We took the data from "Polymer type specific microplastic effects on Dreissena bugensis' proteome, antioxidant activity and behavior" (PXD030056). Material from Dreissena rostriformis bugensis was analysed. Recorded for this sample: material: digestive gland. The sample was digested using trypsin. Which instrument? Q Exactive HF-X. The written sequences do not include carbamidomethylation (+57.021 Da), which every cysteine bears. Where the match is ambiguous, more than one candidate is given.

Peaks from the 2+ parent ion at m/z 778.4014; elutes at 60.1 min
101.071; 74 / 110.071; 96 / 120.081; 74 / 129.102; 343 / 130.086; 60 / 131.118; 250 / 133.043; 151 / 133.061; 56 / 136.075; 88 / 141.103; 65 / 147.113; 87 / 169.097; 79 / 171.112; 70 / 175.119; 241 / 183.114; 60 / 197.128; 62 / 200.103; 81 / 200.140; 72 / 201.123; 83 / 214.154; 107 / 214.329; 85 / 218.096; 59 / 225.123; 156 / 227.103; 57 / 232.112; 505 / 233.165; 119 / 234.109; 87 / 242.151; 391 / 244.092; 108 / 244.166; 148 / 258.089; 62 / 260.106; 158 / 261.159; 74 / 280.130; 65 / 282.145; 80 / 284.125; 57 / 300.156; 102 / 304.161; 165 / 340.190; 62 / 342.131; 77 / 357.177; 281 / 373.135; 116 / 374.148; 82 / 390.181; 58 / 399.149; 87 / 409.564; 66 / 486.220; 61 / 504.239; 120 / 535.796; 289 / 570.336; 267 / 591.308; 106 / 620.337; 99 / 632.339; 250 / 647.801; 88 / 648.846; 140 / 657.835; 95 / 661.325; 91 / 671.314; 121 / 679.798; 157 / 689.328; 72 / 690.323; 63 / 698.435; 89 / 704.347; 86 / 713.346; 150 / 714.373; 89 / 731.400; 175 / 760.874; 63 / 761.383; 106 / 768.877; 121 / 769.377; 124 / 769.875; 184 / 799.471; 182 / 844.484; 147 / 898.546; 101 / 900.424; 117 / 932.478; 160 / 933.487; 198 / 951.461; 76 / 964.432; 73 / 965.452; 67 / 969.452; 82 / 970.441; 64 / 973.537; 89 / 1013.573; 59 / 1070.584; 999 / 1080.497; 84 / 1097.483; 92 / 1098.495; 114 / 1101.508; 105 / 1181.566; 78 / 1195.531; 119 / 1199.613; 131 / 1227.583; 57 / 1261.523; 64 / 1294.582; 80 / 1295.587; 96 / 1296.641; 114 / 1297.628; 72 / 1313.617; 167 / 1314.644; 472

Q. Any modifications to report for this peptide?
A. No, nothing to report.

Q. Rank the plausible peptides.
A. LQDEPELVKAEER
Conf.: 99%

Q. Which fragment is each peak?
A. y9 at 1070.584, y11 at 1314.644, b2 at 242.151, y9++ at 535.796, b3 at 357.177, y5 at 632.339, y1 at 175.119, prec-NH3++ at 769.875, y6 at 731.400, y2 at 304.161, b2-NH3 at 225.123, y12-NH3++ at 713.346, y7 at 844.484, y10 at 1199.613, y4 at 504.239, internal QDE at 373.135, y11-H2O at 1296.641, a2 at 214.154, y10-H2O++ at 591.308, y11++ at 657.835, y8 at 973.537, y6-NH3 at 714.373, internal DEP at 342.131, imm(Q) at 101.071, y11-NH3 at 1297.628, b4 at 486.220

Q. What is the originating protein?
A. phosphoenolpyruvate mutase (DPMN_014775, A0A9D4N7Y8, Dreissena polymorpha), residues 321 to 333.

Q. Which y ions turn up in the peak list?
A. y1, y2, y4, y5, y6, y7, y8, y9, y10 and y11.

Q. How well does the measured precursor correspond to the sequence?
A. The calculated m/z equals 778.4018; accordingly, the error equals -0.5 ppm.